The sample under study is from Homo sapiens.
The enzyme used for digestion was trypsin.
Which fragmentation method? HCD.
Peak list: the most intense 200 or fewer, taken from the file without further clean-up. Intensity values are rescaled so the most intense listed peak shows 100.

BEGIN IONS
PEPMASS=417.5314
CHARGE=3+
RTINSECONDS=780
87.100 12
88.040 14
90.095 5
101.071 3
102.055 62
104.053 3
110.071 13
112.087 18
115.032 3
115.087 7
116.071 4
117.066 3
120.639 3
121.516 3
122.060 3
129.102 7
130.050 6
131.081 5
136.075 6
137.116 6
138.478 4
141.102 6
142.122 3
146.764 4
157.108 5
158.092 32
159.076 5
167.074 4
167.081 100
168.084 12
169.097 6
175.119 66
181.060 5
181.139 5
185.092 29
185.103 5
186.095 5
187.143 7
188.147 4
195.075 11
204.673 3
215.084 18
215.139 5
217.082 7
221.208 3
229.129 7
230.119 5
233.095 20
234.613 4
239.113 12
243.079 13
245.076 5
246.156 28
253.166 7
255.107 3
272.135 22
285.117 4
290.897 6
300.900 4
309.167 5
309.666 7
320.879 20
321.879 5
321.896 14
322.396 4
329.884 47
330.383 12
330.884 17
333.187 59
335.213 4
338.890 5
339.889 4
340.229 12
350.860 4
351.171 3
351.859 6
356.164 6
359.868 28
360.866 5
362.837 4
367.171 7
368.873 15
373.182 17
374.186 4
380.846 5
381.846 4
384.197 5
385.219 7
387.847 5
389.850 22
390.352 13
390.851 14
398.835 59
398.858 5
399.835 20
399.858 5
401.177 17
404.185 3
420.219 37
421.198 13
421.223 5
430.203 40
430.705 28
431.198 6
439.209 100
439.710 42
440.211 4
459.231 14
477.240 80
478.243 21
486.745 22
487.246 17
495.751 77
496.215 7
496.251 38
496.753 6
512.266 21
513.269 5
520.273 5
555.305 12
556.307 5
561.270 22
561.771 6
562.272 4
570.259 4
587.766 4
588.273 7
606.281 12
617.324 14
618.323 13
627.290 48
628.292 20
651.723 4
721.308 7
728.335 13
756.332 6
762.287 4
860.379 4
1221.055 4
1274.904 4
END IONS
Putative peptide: EMIRDEGSSAR, confident
Molecular formula: C48H83N17O20S | Calculated mass: 1249.5721 Da | From protein: Coiled-coil domain-containing protein 80 (CCDC80, Q76M96) | Residues: 116-126 | Protein's organism: Homo sapiens | Order taken from the database: none
Ion assignments: 175.12 [y1], 246.16 [y2], 333.19 [y3], 420.22 [y4], 477.24 [y5], 606.28 [y6], 721.31 [y7], 439.21 [y8 2+], 495.75 [y9 2+], 561.27 [y10 2+], 157.11 [y1-H2O], 158.09 [y1-NH3], 229.13 [y2-NH3], 459.23 [y5-H2O], 230.12 [y5-H2O 2+], 588.27 [y6-H2O], 860.38 [y8-NH3], 430.20 [y8-H2O 2+], 486.75 [y9-H2O 2+], 243.08 [b2-H2O], 356.16 [b3-H2O], 512.27 [b4-H2O], 627.29 [b5-H2O], 756.33 [b6-H2O], 102.06 [a1], 233.10 [a2], 131.08 [internal-SA-CO], 159.08 [internal-SA], 217.08 [internal-DE-CO], 245.08 [internal-DE], 272.14 [internal-RD], 385.22 [internal-IRD], 401.18 [internal-RDE], 88.04 [D immonium], 104.05 [M immonium], 112.09 [R-NH3 immonium], 421.22 [y4 M+1], 430.71 [y8-H2O 2+ M+1], 439.71 [y8 2+ M+1], 440.21 [y8 2+ M+2], 478.24 [y5 M+1], 487.25 [y9-H2O 2+ M+1], 496.25 [y9 2+ M+1], 496.75 [y9 2+ M+2], 513.27 [b4-H2O M+1], 561.77 [y10 2+ M+1], 562.27 [y10 2+ M+2], 628.29 [b5-H2O M+1]